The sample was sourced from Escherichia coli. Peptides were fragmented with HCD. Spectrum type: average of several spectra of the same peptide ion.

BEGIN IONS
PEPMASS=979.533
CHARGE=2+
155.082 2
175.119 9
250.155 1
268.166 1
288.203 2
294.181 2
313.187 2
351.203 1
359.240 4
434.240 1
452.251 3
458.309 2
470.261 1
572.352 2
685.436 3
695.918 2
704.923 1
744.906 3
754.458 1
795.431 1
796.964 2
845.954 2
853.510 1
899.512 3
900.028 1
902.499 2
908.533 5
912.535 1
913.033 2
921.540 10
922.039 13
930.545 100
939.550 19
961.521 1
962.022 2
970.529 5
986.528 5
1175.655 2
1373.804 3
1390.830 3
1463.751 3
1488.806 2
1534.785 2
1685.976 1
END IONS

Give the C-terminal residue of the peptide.
That is arginine (R).

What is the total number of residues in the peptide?
19 residues.

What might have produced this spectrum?
GPLTTPVGGGIRS[+79.9663]LNVALR
Probability correct: 0.99

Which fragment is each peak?
155.082 → b(2)
175.119 → y(1)
250.155 → b(3)-H2O
268.166 → b(3)
288.203 → y(2)
351.203 → b(4)-H2O
359.240 → y(3)
452.251 → b(5)-H2O
458.309 → y(4)
470.261 → b(5)
572.352 → y(5)
685.436 → y(6)
695.918 → y(14)-H3PO4²⁺
744.906 → y(14)²⁺
754.458 → y(7)-H3PO4
795.431 → y(15)²⁺
796.964 → y(16)-H3PO4²⁺
845.954 → y(16)²⁺
853.510 → y(17)-H3PO4²⁺
902.499 → y(17)²⁺
930.545 → precursor-H3PO4²⁺
970.529 → precursor-H2O²⁺
1175.655 → b(13)-H3PO4
1390.830 → y(14)-H3PO4
1488.806 → y(14)
1685.976 → b(18)-H3PO4

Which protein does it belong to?
Isocitrate dehydrogenase [NADP] (icd, P08200), residues 101 to 119.